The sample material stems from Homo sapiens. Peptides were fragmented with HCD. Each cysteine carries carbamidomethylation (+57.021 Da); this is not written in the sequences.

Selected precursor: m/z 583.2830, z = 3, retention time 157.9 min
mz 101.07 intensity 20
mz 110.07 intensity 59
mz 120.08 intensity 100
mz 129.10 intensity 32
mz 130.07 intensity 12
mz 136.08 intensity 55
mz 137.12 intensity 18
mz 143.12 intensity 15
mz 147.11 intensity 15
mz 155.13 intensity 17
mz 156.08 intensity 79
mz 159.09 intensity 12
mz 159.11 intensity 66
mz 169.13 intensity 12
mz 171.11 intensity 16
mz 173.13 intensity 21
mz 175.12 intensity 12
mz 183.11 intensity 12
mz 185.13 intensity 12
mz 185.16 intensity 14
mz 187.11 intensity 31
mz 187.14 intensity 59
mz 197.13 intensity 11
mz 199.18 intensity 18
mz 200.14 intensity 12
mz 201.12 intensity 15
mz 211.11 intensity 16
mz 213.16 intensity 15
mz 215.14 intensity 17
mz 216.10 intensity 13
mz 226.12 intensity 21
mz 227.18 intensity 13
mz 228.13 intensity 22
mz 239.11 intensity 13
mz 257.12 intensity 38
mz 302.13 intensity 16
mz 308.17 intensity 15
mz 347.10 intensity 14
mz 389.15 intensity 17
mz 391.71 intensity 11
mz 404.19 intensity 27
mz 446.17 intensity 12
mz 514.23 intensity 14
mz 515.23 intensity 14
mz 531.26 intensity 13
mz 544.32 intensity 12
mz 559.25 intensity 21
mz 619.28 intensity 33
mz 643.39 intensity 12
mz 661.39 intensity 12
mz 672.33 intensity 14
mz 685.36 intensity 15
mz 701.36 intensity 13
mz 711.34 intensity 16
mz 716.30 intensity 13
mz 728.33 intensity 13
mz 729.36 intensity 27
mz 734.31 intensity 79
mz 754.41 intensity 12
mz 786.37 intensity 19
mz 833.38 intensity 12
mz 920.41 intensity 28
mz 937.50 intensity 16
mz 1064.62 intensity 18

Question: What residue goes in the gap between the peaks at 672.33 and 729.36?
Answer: Gap: 57.03 | Match: glycine (G) | Residue mass: 57.02

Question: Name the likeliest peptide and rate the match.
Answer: LGCEVLGVSVDSQFTH
P(correct): 99%

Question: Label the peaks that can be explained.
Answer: 156.08 [y1], 257.12 [y2], 404.19 [y3], 619.28 [y5], 734.31 [y6], 833.38 [y7], 920.41 [y8], 171.11 [b2], 559.25 [b5], 672.33 [b6], 729.36 [b7], 239.11 [y2-H2O], 515.23 [y4-NH3], 716.30 [y6-H2O], 711.34 [b7-H2O], 143.12 [a2], 531.26 [a5], 701.36 [a7], 159.11 [int VS-CO], 185.16 [int VL-CO], 187.11 [int VS], 213.16 [int VL], 216.10 [int SQ], 302.13 [int SVD], 347.10 [int GCE], 389.15 [int CEV], 446.17 [int GCEV], 101.07 [immonium Q], 110.07 [immonium H], 120.08 [immonium F]

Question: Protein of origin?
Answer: Peroxiredoxin-2 (PRDX2, P32119), residues 68 to 83.